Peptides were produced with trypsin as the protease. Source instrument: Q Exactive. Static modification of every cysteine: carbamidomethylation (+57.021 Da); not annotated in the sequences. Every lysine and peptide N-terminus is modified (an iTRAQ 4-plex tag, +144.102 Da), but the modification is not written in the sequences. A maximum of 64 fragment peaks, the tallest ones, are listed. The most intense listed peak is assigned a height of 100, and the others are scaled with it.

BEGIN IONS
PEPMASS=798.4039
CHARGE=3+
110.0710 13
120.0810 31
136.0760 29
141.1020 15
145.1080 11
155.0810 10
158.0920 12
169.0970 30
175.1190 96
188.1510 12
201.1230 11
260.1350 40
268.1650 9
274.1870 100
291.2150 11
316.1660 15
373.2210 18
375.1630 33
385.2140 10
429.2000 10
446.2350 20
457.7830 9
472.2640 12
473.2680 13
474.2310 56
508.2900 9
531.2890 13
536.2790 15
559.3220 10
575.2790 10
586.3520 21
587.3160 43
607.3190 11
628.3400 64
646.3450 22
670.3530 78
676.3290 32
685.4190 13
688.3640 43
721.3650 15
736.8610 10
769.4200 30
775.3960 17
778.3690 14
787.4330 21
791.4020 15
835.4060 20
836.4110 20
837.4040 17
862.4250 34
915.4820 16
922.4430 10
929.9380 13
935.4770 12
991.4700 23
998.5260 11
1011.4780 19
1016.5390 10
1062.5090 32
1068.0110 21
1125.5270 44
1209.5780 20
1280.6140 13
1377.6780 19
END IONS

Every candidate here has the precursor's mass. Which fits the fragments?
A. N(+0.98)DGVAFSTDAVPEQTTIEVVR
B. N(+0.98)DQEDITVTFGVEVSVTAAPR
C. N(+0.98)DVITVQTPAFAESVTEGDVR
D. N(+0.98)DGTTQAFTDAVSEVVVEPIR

C - N(+0.98)DVITVQTPAFAESVTEGDVR.

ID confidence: 99%
Peaks accounted for: F immonium 120.0810, PA-28 internal 141.1020, tag ion 145.1080, y1-17 158.0920, PA internal 169.0970, y1 175.1190, TV internal 201.1230, b1 260.1350, y2 274.1870, PAF internal 316.1660, b2 375.1630, y4 446.2350, b3 474.2310, a4 559.3220, y5 575.2790, b4 587.3160, b5-18 670.3530, y6 676.3290, b5 688.3640, b6-18 769.4200, y7 775.3960, b6 787.4330, y8 862.4250, b7 915.4820, y9 991.4700, b8-18 998.5260, b8 1016.5390, y10 1062.5090, y11 1209.5780, y12 1280.6140, y13 1377.6780